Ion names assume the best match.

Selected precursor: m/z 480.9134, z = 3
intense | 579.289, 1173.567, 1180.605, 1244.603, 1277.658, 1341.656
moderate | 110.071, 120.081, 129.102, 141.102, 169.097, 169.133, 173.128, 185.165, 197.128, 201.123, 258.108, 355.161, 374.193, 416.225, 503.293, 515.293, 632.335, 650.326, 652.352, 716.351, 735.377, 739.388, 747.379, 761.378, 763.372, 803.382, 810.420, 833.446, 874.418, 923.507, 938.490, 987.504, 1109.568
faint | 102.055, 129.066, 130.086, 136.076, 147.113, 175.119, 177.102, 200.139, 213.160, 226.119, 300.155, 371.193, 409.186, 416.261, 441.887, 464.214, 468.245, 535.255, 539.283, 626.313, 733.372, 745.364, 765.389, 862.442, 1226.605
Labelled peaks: 175.119 (y1 +R) | 409.186 (y3 +SM(+15.99)) | 579.289 (y5 +VA) | 716.351 (y6 +H) | 803.382 (y7 +S) | 874.418 (y8 +A) | 987.504 (y9 +L) | 1173.567 (y11 +GE) | 1244.603 (y12 +A) | 1341.656 (y13 +P) | 197.128 (b2 +VP) | 862.442 (b9) | 416.225 (y4-CH4SO) | 515.293 (y5-CH4SO) | 652.352 (y6-CH4SO) | 739.388 (y7-CH4SO) | 810.420 (y8-CH4SO) | 923.507 (y9-CH4SO) | 1109.568 (y11-CH4SO) | 1180.605 (y12-CH4SO) | 1226.605 (y12-H2O) | 1277.658 (y13-CH4SO) | 169.133 (a2) | 226.119 (internal PAG) | 258.108 (internal AGE) | 300.155 (internal GEL) | 355.161 (internal PAGE) | 371.193 (internal AGEL) | 468.245 (internal PAGEL) | 539.283 (internal PAGELA) | 102.055 (Imm-E) | 110.071 (Imm-H)
Assignment: VPAGELASHVASM(+15.99)R
Probability: 0.99
PTMs: oxidation on M13
Calculated monoisotopic mass: 1439.7191 Da
Matched intensity: 67%
Backbone bonds with an ion: 10 of 13
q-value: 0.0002
Protein: histidine kinase (NVIE_001570, A0A060HME2)
Location: 104-117
Taxon: Nitrososphaera viennensis
Observed mass: 1439.718 Da

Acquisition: In terms of species, the sample is from Nitrososphaera viennensis EN76. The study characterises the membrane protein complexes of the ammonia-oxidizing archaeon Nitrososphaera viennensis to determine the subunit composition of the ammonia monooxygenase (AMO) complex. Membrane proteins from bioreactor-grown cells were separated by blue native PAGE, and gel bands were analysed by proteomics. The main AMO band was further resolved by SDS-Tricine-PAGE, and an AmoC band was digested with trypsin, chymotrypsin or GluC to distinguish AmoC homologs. The sample: strain: EN76; material: membrane fraction; medium: freshwater medium with ammonium chloride and pyruvate; setting: continuous bioreactor culture; extract: n-dodecyl-beta-D-maltoside solubilised membrane proteins, gel bands. Enzyme used for proteolysis: trypsin. Instrument = Q Exactive HF. Processing: isotope clusters collapsed and converted to charge 1; other peaks left as measured.